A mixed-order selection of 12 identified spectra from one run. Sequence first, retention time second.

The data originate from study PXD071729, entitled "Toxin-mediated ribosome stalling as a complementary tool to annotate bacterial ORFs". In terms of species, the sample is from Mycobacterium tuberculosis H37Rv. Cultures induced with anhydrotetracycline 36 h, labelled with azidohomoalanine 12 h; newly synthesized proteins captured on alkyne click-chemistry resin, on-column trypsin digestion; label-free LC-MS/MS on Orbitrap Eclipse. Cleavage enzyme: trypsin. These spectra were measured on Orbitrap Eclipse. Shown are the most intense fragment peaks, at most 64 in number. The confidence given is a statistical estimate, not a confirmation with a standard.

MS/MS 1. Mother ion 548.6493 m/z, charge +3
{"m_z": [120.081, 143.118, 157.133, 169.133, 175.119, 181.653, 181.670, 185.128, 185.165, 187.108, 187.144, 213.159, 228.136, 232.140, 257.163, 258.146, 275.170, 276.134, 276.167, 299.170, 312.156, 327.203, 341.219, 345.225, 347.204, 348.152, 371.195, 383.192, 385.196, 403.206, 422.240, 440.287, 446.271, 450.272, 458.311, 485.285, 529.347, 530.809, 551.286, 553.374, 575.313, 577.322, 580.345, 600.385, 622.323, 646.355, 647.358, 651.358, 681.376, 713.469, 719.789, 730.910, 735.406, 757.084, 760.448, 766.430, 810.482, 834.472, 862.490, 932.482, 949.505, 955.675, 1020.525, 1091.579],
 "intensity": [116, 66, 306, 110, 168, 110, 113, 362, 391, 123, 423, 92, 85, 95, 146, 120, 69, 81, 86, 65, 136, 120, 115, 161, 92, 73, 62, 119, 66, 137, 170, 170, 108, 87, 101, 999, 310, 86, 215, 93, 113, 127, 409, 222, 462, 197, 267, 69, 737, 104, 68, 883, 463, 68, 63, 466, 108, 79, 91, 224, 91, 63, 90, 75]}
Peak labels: 275.170 is y2 +QK, 422.240 is y3 +F, 551.286 is y4 +E, 622.323 is y5 +A, 735.406 is y6 +L, 834.472 is y7 +V, 949.505 is y8 +D, 1020.525 is y9 +A, 1091.579 is y10 +A, 213.159 is b2 +VI, 327.203 is b4 +GG, 440.287 is b5 +I, 553.374 is b6 +L, 810.482 is b9 +AAD, 257.163 is y2-H2O, 258.146 is y2-NH3, 932.482 is y8-NH3, 185.165 is a2, 228.136 is internal IGG, 341.219 is internal IGGI, 371.195 is internal LAAD, 120.081 is immonium F
Candidate sequences: {"VIGGILAADVLAEFQK": "near certain, 99%"}
Another precursor seems to contribute: TLPVDALATLAEVATR, charge 3, m/z 547.65; its peaks: 175.119 is y1, 276.167 is y2, 347.204 is y3, 446.271 is y4, 575.313 is y5, 646.355 is y6
Eluted at 119.3 min

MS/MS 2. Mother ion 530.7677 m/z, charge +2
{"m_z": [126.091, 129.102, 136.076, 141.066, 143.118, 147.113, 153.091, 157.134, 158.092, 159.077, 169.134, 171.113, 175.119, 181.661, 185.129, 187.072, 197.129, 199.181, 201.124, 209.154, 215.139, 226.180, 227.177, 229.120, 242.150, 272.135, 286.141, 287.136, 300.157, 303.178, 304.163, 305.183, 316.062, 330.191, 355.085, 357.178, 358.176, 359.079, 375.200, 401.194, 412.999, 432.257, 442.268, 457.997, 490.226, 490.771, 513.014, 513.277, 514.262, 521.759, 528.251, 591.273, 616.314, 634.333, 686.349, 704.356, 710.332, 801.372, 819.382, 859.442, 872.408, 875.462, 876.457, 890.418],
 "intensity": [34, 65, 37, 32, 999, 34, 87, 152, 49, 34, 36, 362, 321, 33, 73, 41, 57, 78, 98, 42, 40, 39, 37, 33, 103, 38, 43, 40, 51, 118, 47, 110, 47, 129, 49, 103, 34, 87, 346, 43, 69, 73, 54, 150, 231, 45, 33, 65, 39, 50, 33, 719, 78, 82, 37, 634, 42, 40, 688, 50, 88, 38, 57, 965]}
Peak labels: 175.119 is y1 +R, 304.163 is y2 +E, 375.200 is y3 +A, 490.226 is y4 +D, 591.273 is y5 +T, 704.356 is y6 +L, 819.382 is y7 +D, 890.418 is y8 +A, 171.113 is b2 +GL, 242.150 is b3 +A, 357.178 is b4 +D, 158.092 is y1-NH3, 287.136 is y2-NH3, 358.176 is y3-NH3, 801.372 is y7-H2O, 401.194 is y7-H2O++, 872.408 is y8-H2O, 143.118 is a2, 521.759 is p-H2O++, 157.134 is internal LA-CO, 159.077 is internal AD-CO, 185.129 is internal LA, 187.072 is internal AD, 197.129 is internal LT-H2O, 201.124 is internal DL-CO, 215.139 is internal LT, 229.120 is internal DL, 300.157 is internal LAD
Candidate sequences: {"GLADLTDAER": "near certain, 99%"}
Eluted at 59.2 min

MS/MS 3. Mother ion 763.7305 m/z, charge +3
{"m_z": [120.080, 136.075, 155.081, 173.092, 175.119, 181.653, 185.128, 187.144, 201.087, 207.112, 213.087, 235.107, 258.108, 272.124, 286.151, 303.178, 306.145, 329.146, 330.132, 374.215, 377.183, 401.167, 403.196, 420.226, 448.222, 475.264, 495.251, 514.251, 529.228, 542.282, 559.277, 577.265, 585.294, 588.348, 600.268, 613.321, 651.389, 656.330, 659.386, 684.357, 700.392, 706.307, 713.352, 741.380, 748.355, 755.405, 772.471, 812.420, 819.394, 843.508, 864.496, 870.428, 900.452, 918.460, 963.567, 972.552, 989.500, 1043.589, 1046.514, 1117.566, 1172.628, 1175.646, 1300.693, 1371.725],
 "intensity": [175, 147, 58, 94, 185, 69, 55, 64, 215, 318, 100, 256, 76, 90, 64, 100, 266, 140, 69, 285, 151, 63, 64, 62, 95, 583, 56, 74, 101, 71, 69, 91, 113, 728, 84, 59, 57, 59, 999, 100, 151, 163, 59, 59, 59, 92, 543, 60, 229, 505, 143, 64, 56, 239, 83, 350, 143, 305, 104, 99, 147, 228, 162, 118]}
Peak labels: 175.119 is y1 +R, 303.178 is y2 +Q, 374.215 is y3 +A, 475.264 is y4 +T, 588.348 is y5 +L, 659.386 is y6 +A, 772.471 is y7 +L, 843.508 is y8 +A, 972.552 is y9 +E, 1043.589 is y10 +A, 1172.628 is y11 +E, 1300.693 is y13 +GA, 1371.725 is y14 +A, 235.107 is b2 +AY, 306.145 is b3 +A, 377.183 is b4 +A, 448.222 is b5 +A, 577.265 is b6 +E, 706.307 is b7 +E, 819.394 is b8 +L, 918.460 is b9 +V, 989.500 is b10 +A, 1046.514 is b11 +G, 1117.566 is b12 +A, 286.151 is y2-NH3, 900.452 is b9-H2O, 207.112 is a2, 420.226 is a5, 155.081 is internal TA-H2O, 173.092 is internal TA, 185.128 is internal AL, 201.087 is internal AE, 258.108 is internal GAE, 272.124 is internal AAE, 329.146 is internal AGAE, 330.132 is internal AEE, 401.167 is internal AAEE, 136.075 is immonium Y
Candidate sequences: {"AYAAAEELVAGAEAEALALTAQR": "near certain, 99%"}
Another precursor seems to contribute: VAMPEVGIGFIPDVGGVYLLSR, charge 3, m/z 763.75; its peaks: 651.389 is y5, 864.496 is y8, 963.567 is y9, 1175.646 is y11
Eluted at 121.3 min

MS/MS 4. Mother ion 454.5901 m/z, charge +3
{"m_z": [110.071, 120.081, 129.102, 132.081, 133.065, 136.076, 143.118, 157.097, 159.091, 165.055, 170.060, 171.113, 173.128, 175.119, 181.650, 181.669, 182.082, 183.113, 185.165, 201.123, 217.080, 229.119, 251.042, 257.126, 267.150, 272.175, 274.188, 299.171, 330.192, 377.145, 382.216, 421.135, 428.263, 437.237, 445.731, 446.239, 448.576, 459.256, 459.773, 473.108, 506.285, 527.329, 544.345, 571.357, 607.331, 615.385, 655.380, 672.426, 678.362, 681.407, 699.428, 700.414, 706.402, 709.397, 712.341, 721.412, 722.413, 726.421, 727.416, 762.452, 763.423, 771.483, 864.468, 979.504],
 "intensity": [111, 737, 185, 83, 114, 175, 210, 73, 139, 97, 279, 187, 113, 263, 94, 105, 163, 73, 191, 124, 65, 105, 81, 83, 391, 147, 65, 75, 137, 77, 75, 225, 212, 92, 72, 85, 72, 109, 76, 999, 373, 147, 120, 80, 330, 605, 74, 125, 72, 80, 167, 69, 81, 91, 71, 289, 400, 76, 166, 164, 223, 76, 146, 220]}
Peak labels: 175.119 is y1 +R, 272.175 is y2 +P, 506.285 is y4 +PH, 607.331 is y5 +T, 706.402 is y6 +V, 763.423 is y7 +G, 382.216 is y7++, 864.468 is y8 +T, 979.504 is y9 +D, 171.113 is b2 +VA, 143.118 is a2, 110.071 is immonium H
Candidate sequences: {"VAVIDTGVTPHPR": "near certain, 99%"}
Eluted at 71.5 min

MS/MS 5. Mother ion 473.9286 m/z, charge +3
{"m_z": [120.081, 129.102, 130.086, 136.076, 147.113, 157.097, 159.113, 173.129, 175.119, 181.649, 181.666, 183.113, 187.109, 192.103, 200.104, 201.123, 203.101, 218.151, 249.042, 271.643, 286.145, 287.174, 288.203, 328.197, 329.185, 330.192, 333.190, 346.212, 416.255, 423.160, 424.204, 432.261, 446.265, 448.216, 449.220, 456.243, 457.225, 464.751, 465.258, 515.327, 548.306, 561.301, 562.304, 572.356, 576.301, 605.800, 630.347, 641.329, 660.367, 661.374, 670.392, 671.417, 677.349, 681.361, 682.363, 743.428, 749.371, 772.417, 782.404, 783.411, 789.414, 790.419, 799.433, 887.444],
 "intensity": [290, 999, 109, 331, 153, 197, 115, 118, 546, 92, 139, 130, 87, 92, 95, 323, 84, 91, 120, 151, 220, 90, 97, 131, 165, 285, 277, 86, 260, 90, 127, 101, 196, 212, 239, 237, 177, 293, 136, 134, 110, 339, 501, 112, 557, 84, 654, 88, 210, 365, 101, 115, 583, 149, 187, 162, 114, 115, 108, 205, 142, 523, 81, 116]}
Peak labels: 147.113 is y1 +K, 218.151 is y2 +A, 346.212 is y3 +Q, 576.301 is y5 +TE, 677.349 is y6 +T, 790.419 is y7 +L, 416.255 is b4, 515.327 is b5 +V, 630.347 is b6 +D, 743.428 is b7 +L, 129.102 is y1-H2O, 130.086 is y1-NH3, 201.123 is y2-NH3, 328.197 is y3-H2O, 329.185 is y3-NH3, 772.417 is y7-H2O, 887.444 is y8-H2O, 464.751 is b9-NH3++
Candidate sequences: {"KSVTVDLTTEQAK": "near certain, 99%"}
Another precursor seems to contribute: GVEVIDTGR, charge 2, m/z 473.25; its peaks: 157.097 is b2, 175.119 is y1, 333.190 is y3, 448.216 is y4, 561.301 is y5, 660.367 is y6, 789.414 is y7
Eluted at 46.0 min

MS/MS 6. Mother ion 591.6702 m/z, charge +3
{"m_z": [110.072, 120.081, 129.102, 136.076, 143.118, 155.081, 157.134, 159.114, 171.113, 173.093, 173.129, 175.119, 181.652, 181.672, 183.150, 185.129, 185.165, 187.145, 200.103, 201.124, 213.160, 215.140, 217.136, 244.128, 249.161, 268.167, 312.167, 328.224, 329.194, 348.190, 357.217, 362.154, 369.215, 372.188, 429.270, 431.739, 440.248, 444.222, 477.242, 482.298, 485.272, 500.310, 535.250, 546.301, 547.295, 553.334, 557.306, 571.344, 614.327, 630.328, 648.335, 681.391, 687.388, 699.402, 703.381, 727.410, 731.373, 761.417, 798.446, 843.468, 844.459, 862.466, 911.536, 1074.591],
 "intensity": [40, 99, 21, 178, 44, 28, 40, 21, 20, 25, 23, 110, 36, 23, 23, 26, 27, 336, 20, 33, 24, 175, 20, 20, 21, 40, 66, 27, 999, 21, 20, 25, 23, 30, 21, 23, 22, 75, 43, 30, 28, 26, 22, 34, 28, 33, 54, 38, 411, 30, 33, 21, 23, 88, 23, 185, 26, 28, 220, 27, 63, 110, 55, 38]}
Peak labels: 175.119 is y1 +R, 329.194 is y3 +PG, 444.222 is y4 +D, 557.306 is y5 +I, 614.327 is y6 +G, 727.410 is y7 +L, 798.446 is y8 +A, 911.536 is y9 +L, 1074.591 is y10 +Y, 215.140 is b2 +TL, 328.224 is b3 +I, 429.270 is b4 +T, 500.310 is b5 +A, 571.344 is b6 +A, 699.402 is b7 +Q, 862.466 is b8 +Y, 312.167 is y3-NH3, 482.298 is b5-H2O, 553.334 is b6-H2O, 681.391 is b7-H2O, 844.459 is b8-H2O, 187.145 is a2, 143.118 is internal LG-CO, 155.081 is internal PG, 157.134 is internal LA-CO, 171.113 is internal LG, 173.093 is internal TA, 185.129 is internal LA, 200.103 is internal AQ, 244.128 is internal TAA, 348.190 is internal YLA, 372.188 is internal TAAQ, 136.076 is immonium Y
Candidate sequences: {"TLITAAQYLALGIDPGR": "near certain, 99%"}
Eluted at 113.0 min

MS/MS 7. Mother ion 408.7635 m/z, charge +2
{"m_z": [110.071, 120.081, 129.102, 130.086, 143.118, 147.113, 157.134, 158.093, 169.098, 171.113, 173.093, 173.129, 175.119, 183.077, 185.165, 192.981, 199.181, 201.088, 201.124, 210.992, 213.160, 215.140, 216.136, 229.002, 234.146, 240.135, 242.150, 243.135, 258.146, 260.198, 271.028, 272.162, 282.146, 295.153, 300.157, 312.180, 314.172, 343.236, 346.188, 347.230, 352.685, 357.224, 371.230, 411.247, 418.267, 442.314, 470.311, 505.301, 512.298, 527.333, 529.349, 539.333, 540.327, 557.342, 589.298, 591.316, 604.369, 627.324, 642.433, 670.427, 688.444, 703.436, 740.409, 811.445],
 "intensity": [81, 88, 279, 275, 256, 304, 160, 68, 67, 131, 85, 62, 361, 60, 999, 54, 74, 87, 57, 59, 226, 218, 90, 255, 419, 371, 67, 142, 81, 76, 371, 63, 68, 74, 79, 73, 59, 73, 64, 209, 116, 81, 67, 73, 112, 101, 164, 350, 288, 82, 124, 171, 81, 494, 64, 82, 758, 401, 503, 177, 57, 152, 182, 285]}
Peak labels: 147.113 is y1 +K, 234.146 is y2 +S, 347.230 is y3 +L, 418.267 is y4 +A, 505.301 is y5 +S, 604.369 is y6 +V, 703.436 is y7 +V, 213.160 is b2 +LV, 129.102 is y1-H2O, 130.086 is y1-NH3, 216.136 is y2-H2O, 201.124 is y4-NH3++, 185.165 is a2, 240.135 is internal VSA-H2O, 258.146 is internal VSA, 272.162 is internal SAL, 371.230 is internal VSAL
Candidate sequences: {"LVVSALSK": "near certain, 99%"}
Another precursor seems to contribute: IEAVAIDTVHR, charge 3, m/z 408.56; its peaks: 175.119 is y1, 243.135 is b2, 312.180 is y2, 314.172 is b3, 411.247 is y3, 512.298 is y4, 627.324 is y5, 740.409 is y6, 811.445 is y7
Eluted at 54.7 min

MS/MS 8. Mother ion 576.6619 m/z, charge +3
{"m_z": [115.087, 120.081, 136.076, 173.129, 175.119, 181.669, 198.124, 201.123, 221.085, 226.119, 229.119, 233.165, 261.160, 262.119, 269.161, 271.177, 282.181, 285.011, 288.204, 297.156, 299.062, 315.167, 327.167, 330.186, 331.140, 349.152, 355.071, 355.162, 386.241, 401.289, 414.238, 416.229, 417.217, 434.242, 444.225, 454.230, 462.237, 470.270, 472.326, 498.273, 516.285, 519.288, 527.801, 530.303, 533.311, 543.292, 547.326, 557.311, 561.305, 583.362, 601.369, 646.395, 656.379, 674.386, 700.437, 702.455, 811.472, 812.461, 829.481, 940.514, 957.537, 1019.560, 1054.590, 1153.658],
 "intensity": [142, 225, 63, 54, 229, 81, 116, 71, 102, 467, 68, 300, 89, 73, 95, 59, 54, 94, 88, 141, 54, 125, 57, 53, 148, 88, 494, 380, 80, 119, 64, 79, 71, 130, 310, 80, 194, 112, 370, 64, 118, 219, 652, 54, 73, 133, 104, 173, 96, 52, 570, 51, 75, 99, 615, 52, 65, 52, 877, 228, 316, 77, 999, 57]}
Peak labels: 175.119 is y1 +R, 288.204 is y2 +L, 401.289 is y3 +L, 472.326 is y4 +A, 601.369 is y5 +E, 700.437 is y6 +V, 829.481 is y7 +E, 957.537 is y8 +Q, 1054.590 is y9 +P, 527.801 is y9++, 1153.658 is y10 +V, 261.160 is b2 +IF, 462.237 is b5 +GGS, 674.386 is b7 +IV, 271.177 is y2-NH3, 583.362 is y5-H2O, 811.472 is y7-H2O, 812.461 is y7-NH3, 940.514 is y8-NH3, 470.270 is y8-H2O++, 519.288 is y9-NH3++, 444.225 is b5-H2O, 557.311 is b6-H2O, 656.379 is b7-H2O, 233.165 is a2, 434.242 is a5, 646.395 is a7, 173.129 is internal SI-CO, 198.124 is internal PQ-CO, 201.123 is internal SI, 226.119 is internal PQ, 229.119 is internal EV, 262.119 is internal FGG, 315.167 is internal GGSI, 349.152 is internal FGGS, 355.162 is internal PQE, 454.230 is internal VPQE, 120.081 is immonium F
Candidate sequences: {"IFGGSIVPQEVEALLR": "near certain, 99%"}
Eluted at 117.6 min

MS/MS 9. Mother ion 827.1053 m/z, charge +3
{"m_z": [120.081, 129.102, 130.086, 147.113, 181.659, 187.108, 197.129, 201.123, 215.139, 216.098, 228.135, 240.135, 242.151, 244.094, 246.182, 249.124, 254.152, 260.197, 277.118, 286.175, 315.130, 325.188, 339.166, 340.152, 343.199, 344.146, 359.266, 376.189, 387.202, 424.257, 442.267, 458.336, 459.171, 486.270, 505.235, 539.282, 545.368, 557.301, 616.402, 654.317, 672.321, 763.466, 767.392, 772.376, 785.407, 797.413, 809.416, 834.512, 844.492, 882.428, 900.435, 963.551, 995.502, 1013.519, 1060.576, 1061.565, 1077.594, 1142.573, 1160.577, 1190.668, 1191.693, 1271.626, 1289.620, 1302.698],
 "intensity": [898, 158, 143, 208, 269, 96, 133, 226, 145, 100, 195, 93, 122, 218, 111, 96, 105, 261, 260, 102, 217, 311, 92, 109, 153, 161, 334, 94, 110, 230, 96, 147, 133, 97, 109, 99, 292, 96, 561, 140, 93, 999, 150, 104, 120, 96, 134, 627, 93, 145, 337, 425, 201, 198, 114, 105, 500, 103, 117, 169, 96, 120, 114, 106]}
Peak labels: 147.113 is y1 +K, 260.197 is y2 +L, 359.266 is y3 +V, 458.336 is y4 +V, 545.368 is y5 +S, 616.402 is y6 +A, 763.466 is y7 +F, 834.512 is y8 +A, 963.551 is y9 +E, 1077.594 is y10 +N, 1190.668 is y11 +L, 242.151 is b3 +AGL, 343.199 is b4 +T, 442.267 is b5 +V, 557.301 is b6 +D, 672.321 is b7 +D, 785.407 is b8 +I, 900.435 is b9 +D, 1013.519 is b10 +L, 1160.577 is b11 +F, 1289.620 is b12 +E, 129.102 is y1-H2O, 130.086 is y1-NH3, 1060.576 is y10-NH3, 1302.698 is y12-NH3, 325.188 is b4-H2O, 424.257 is b5-H2O, 539.282 is b6-H2O, 654.317 is b7-H2O, 767.392 is b8-H2O, 882.428 is b9-H2O, 995.502 is b10-H2O, 1142.573 is b11-H2O, 1271.626 is b12-H2O, 187.108 is internal SV, 197.129 is internal LT-H2O, 201.123 is internal TV, 215.139 is internal LT, 216.098 is internal NE-CO, 228.135 is internal LN, 244.094 is internal NE, 249.124 is internal FE-CO, 277.118 is internal FE, 286.175 is internal SVV, 315.130 is internal NEA, 344.146 is internal DDI, 376.189 is internal DLF, 459.171 is internal DDID, 505.235 is internal DLFE, 120.081 is immonium F
Candidate sequences: {"AGLTVDDIDLFELNEAFASVVLK": "near certain, 99%"}
Eluted at 129.5 min

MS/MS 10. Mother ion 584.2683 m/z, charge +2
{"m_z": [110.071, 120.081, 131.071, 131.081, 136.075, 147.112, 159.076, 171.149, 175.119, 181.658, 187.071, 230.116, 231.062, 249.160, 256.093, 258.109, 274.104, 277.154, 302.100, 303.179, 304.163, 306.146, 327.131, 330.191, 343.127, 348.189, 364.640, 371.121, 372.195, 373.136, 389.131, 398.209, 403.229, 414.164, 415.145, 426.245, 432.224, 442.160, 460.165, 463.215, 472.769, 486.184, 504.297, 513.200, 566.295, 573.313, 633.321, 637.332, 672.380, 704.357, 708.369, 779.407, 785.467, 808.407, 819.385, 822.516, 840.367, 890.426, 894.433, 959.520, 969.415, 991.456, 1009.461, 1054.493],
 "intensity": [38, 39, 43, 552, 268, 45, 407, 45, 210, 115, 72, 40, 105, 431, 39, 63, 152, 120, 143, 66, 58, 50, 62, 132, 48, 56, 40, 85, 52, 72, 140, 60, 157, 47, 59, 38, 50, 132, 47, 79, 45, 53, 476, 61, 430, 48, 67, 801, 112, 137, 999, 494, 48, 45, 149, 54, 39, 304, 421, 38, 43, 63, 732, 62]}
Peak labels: 175.119 is y1 +R, 304.163 is y2 +E, 403.229 is y3 +V, 566.295 is y4 +Y, 637.332 is y5 +A, 708.369 is y6 +A, 779.407 is y7 +A, 894.433 is y8 +D, 1009.461 is y9 +D, 159.076 is b2 +SA, 274.104 is b3 +D, 389.131 is b4 +D, 460.165 is b5 +A, 991.456 is y9-H2O, 256.093 is b3-H2O, 371.121 is b4-H2O, 442.160 is b5-H2O, 513.200 is b6-H2O, 131.081 is a2, 187.071 is internal AD, 231.062 is internal DD, 258.109 is internal DAA, 302.100 is internal ADD, 306.146 is internal AAY, 373.136 is internal ADDA, 136.075 is immonium Y
Candidate sequences: {"SADDAAAYVER": "near certain, 99%"}
Another precursor seems to contribute: LYADAGLDNSK, charge 2, m/z 583.79; its peaks: 147.112 is y1, 277.154 is b2, 348.189 is y3, 463.215 is y4, 633.321 is y6, 704.357 is y7, 819.385 is b8, 890.426 is y9
Eluted at 45.2 min

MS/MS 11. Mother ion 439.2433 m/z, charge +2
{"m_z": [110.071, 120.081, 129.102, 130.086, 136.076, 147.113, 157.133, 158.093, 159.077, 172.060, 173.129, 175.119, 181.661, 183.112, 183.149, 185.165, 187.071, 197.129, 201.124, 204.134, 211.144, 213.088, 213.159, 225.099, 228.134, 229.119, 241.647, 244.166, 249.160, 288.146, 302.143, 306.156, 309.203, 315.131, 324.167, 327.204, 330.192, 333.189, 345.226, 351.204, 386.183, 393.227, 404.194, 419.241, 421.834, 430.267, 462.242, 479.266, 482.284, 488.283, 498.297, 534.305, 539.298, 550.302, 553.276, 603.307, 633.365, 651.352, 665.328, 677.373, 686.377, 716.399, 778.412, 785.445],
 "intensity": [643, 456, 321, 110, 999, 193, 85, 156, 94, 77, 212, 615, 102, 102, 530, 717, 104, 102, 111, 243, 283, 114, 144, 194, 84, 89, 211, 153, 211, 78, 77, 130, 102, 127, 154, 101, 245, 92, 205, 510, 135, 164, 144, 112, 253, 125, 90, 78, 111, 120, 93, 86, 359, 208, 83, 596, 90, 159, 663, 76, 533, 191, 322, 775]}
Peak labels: 147.113 is y1 +K, 204.134 is y2 +G, 351.204 is y3 +F, 479.266 is y4 +Q, 550.302 is y5 +A, 665.328 is y6 +D, 778.412 is y7 +L, 213.159 is b2 +VL, 129.102 is y1-H2O, 130.086 is y1-NH3, 462.242 is y4-NH3, 324.167 is y6-H2O++, 185.165 is a2, 315.131 is internal DAQ, 404.194 is internal AQFG, 120.081 is immonium F
Candidate sequences: {"VLDAQFGK": "near certain, 99%"}
Eluted at 50.0 min

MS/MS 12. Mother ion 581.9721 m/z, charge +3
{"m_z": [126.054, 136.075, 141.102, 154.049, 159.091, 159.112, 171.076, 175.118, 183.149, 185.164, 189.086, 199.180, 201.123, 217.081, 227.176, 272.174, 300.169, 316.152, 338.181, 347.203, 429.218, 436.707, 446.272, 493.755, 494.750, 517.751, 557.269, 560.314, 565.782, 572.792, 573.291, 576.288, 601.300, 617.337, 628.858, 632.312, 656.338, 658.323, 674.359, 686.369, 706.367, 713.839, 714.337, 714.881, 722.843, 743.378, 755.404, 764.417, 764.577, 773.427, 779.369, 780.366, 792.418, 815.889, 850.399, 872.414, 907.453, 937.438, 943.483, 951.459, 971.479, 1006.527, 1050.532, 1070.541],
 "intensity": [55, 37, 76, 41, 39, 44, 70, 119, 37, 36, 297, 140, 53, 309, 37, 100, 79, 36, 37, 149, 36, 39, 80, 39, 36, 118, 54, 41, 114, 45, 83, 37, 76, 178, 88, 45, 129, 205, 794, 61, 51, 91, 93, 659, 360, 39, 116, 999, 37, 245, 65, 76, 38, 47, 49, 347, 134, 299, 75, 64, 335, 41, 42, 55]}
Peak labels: 175.118 is y1 +R, 347.203 is y3 +AT, 446.272 is y4 +V, 560.314 is y5 +N, 617.337 is y6 +G, 674.359 is y7 +G, 773.427 is y8 +V, 628.858 is y12++, 686.369 is y13++ +D, 714.881 is y14++ +G, 764.417 is y15++ +V, 217.081 is b2 +SE, 316.152 is b3 +V, 743.378 is b7, 872.414 is b8 +E, 436.707 is b8++, 971.479 is b9 +V, 1070.541 is b10 +V, 300.169 is y6-H2O++, 706.367 is y14-NH3++, 189.086 is a2, 943.483 is a9, 576.288 is p-NH3+++
Candidate sequences: {"SEVGDRVEVVGGNVATR": "near certain, 99%"}
Eluted at 67.3 min